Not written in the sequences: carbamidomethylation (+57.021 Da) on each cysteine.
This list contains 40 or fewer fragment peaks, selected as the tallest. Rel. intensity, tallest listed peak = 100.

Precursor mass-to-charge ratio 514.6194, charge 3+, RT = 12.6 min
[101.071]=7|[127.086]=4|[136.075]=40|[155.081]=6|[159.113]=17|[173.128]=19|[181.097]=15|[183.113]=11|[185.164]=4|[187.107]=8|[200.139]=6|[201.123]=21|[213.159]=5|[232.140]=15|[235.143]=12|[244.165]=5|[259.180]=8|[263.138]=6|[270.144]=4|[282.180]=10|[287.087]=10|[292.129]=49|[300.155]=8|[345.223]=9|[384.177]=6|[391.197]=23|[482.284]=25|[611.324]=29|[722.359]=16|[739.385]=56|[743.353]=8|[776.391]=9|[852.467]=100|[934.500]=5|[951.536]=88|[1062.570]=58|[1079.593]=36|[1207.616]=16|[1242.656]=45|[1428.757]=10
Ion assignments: 852.467: y7, 951.536: y8, 1062.570: y9-NH3, 739.385: y6, 292.129: internal YQ, 1242.656: y10, 136.075: imm Y, 1079.593: y9, 611.324: y5, 482.284: y4, 391.197: internal VYQ, 201.123: b2, 173.128: a2, 159.113: internal SV-CO, 722.359: y6-NH3, 232.140: y2, 235.143: internal VY-CO, 183.113: b2-H2O, 1428.757: y12, 282.180: b3-H2O, 345.223: y3, 187.107: internal SV, 101.071: imm Q, 263.138: internal VY, 934.500: y8-NH3, 213.159: internal VL, 185.164: internal VL-CO
Possible peptides:
- ISVYQVLQEHLGR [99%]
Mods: none | Theoretical neutral mass: 1540.8362 Da | Matched intensity: 87% | Bonds covered: 11 of 12 | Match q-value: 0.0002 | Precursor neutral mass: 1540.836 Da

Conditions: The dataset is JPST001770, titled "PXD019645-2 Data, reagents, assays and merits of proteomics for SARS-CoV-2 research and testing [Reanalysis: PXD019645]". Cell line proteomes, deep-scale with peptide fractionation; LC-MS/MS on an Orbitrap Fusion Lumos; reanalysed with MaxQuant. Proteins were cut into peptides with trypsin. For these measurements the instrument was Orbitrap Fusion Lumos.